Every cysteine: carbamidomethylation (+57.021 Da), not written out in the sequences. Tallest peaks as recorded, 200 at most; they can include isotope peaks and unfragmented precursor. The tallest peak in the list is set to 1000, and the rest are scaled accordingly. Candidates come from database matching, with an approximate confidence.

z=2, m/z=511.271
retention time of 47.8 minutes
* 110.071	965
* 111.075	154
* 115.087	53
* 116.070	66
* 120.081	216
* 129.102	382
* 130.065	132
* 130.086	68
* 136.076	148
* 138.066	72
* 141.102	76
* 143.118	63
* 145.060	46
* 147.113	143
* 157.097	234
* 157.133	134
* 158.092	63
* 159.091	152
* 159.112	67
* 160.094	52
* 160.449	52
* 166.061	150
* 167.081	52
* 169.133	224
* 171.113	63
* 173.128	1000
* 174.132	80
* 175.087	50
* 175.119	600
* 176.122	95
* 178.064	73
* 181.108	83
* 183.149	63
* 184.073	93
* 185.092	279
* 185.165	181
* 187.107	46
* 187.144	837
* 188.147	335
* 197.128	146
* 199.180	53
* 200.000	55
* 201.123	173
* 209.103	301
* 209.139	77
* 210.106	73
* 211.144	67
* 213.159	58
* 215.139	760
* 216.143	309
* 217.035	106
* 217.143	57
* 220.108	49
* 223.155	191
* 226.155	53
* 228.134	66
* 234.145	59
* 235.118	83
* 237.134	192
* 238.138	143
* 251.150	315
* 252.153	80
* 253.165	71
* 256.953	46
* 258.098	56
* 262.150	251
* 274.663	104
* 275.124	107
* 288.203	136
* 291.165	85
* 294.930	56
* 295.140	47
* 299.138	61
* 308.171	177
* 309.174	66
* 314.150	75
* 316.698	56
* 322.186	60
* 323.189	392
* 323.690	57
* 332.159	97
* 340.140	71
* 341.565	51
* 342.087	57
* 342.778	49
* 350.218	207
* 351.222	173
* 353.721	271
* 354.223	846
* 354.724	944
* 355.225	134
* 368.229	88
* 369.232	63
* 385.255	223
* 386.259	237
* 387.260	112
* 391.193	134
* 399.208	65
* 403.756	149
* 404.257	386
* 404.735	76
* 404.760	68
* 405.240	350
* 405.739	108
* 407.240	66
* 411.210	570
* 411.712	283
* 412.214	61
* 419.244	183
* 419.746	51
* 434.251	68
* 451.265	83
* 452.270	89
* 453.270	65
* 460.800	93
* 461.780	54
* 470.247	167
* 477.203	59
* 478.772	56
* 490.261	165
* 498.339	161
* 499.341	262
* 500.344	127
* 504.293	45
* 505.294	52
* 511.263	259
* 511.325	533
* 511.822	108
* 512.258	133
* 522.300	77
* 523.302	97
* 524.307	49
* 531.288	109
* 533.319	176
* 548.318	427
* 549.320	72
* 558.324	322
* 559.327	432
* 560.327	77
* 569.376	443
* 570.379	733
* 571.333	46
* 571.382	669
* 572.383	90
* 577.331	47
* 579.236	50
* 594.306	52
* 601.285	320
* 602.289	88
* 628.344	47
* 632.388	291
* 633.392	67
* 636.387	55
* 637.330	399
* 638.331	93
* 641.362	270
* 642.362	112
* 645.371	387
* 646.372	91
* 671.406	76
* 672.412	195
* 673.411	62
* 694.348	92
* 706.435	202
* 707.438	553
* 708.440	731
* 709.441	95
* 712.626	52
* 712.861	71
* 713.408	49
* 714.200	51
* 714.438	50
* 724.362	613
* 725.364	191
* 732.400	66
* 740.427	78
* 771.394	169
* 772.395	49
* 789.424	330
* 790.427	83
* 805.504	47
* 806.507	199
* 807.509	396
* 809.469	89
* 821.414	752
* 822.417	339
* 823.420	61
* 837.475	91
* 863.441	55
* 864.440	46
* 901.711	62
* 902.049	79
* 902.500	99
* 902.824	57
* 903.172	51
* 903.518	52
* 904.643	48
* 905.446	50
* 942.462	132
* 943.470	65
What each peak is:
120.081	imm(F)
158.092	y1-17
173.128	a2
174.132	a2 isotope
175.119	y1
176.122	y1 isotope
201.123	b2
262.150	y2
391.193	y3
411.210	y7^2+
411.712	y7^2+ isotope
412.214	y7^2+ 2nd isotope
490.261	y4
637.330	y5
638.331	y5 isotope
724.362	y6
725.364	y6 isotope
821.414	y7
822.417	y7 isotope
823.420	y7 2nd isotope
Proposed peptide: TVPSFVESR
Reliability: very strong, 99%
Calculated monoisotopic mass: 1020.5240 Da
Share of listed intensity explained: 18%
Bonds covered: 7 of 8
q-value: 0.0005
Protein's organism: Phaffia rhodozyma
Neutral mass: 1020.527 Da
Likely also present: TLVHAIPIR, 2+, precursor 510.32. Ions: b2 215.139, y2 288.203, y3 385.255, b4 451.265, y4 498.339, b5 522.300, y5 569.376, y6 706.435, y7 805.504

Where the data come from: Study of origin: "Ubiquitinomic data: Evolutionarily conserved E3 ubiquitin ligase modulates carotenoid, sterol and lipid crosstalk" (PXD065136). The sample analysed here came from Phaffia rhodozyma. Conditions of this sample: strain: CBS 6938; material: cells; time: 12 h culture; extract: K-ε-GG ubiquitin remnant peptide enrichment. The protease used was trypsin. Peptides were fragmented with HCD and the spectra were recorded on Q Exactive HF-X.